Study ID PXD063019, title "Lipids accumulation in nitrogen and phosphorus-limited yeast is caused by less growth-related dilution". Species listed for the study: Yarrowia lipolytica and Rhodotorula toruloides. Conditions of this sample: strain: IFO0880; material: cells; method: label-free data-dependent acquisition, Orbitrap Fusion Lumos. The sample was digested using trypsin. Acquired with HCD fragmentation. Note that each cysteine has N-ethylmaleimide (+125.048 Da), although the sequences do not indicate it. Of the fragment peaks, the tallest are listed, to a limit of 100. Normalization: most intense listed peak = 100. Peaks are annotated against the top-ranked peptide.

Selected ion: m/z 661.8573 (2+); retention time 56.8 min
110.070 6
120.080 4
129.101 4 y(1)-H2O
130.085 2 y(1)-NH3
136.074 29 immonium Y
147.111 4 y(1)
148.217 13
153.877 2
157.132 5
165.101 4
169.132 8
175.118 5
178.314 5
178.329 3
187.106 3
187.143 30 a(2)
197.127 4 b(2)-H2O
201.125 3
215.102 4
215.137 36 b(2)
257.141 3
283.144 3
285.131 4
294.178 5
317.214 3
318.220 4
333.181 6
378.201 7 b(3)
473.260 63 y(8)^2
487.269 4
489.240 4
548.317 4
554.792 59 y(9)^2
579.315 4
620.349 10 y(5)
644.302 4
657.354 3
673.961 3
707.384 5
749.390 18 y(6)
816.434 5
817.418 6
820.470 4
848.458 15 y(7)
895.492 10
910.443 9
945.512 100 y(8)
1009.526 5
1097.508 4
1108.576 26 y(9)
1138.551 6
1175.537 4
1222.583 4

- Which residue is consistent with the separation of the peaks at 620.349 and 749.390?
  With a residue mass of 129.043, glutamate (E) matches the gap of 129.041.

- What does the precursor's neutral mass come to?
  With 1.00728 as the proton mass, (m/z − 1.00728) × 2 = 1321.700 Da.

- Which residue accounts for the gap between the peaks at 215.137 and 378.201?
  The interval measures 163.064 and matches tyrosine (Y), residue mass 163.063.

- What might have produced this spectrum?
  TLYPVEGYRPK (99%)

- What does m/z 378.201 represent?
  Peak at m/z 378.201, assigned b(3): the first 3 residues (TLY), charge 1+.

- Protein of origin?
  Putative WD repeat protein (FGENESH: predicted gene_16.119, A0A0K3CRA4, Rhodotorula toruloides), residues 188 to 198 (shared; other genes: 1).

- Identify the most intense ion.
  m/z 945.512 corresponds to y(8), i.e. the last 8 residues (PVEGYRPK), charge 1+.